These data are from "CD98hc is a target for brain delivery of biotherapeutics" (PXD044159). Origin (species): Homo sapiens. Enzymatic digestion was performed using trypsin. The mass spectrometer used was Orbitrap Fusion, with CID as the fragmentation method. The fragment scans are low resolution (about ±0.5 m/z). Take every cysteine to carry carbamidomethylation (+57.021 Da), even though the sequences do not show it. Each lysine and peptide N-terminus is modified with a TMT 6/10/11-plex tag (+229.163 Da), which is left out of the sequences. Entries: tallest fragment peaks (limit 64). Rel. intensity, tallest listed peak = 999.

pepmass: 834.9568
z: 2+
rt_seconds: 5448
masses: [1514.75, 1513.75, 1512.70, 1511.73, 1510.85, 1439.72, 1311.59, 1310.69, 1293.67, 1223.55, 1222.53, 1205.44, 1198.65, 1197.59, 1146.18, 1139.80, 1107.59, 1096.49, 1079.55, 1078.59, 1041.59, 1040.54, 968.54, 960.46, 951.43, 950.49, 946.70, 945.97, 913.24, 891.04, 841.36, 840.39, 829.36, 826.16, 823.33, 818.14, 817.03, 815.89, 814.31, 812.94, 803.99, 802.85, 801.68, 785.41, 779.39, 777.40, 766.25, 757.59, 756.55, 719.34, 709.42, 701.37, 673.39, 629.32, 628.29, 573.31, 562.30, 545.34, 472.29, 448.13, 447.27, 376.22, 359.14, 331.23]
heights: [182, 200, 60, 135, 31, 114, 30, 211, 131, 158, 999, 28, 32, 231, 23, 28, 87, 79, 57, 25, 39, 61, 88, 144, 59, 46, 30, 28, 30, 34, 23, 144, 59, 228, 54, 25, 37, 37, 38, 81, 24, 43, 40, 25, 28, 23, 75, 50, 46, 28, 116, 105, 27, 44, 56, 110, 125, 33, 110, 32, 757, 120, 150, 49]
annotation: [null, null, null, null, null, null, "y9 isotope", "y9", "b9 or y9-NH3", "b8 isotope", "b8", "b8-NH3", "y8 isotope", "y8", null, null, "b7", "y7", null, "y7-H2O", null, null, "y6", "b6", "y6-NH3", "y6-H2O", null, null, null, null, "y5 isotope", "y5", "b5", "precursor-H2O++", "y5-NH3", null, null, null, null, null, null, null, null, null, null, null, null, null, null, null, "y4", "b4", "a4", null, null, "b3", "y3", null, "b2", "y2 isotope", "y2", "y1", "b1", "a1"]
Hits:
#1 ELTQQMFDAK (0.99)
Molecular formula: C68[13C]8H123N15[15N]2O22S
Mass error: +1.9 ppm
Intensity explained: 72%
Bond coverage: 9 of 9
Observed mass: 1667.899 Da